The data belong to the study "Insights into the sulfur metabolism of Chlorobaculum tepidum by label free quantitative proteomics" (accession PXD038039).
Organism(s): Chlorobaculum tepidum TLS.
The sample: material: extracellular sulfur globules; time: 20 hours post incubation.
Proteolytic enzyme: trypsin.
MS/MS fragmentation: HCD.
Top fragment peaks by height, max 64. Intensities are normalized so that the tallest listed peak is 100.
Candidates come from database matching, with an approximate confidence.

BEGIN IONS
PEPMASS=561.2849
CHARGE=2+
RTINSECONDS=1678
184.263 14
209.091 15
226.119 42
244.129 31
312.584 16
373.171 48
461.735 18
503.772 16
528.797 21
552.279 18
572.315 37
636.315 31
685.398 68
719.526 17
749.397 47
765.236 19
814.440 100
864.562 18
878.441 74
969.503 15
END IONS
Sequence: DKELTM[Oxidation]NVR
ID confidence: confident
Also possible: none
Elemental formula: C45H80N14O17S | Error: +0.5 ppm | Share of listed intensity explained: 77% | Cleavages seen: 4 of 8 | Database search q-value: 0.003 | From protein: Cell shape-determining protein MreB (mreB-1, Q8KEY5) | Position in protein: 222-230 | Species: Chlorobaculum tepidum | Neutral mass: 1120.555 Da | Peptide ends: one end was not made by the enzyme | Order not shown by the fragments: T5-R9
Assigned peaks:
- 636.315: y5
- 749.397: y6
- 878.441: y7
- 503.772: y8 2+
- 244.129: b2
- 373.171: b3
- 572.315: y5-CH4SO
- 685.398: y6-CH4SO
- 814.440: y7-CH4SO
- 226.119: b2-H2O
- 552.279: precursor-H2O 2+